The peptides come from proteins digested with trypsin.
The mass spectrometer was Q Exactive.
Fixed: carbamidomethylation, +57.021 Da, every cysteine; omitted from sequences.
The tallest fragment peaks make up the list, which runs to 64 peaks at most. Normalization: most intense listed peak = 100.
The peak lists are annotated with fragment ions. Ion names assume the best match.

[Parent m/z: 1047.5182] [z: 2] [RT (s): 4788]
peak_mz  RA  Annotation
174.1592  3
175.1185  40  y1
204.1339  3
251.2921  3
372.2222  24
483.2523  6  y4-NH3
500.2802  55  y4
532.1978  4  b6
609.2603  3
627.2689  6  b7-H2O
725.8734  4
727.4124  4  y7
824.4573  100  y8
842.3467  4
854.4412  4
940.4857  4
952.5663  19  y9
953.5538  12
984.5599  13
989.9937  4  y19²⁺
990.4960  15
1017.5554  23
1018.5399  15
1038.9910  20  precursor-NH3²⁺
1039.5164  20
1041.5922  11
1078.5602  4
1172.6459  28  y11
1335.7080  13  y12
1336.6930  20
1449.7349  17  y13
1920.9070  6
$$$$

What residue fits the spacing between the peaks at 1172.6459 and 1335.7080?
Difference 163.0621, in line with tyrosine (Y) (residue mass 163.0633).

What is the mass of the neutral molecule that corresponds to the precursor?
2093.022 Da, obtained as 2 × (m/z − 1.00728).

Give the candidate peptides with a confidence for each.
* DTGNGSLNYGYKPGGIPIDR [almost certain, 99%]

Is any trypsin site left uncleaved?
The peptide contains none.

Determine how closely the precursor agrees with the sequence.
Computed m/z 1047.5162, giving +1.9 ppm error.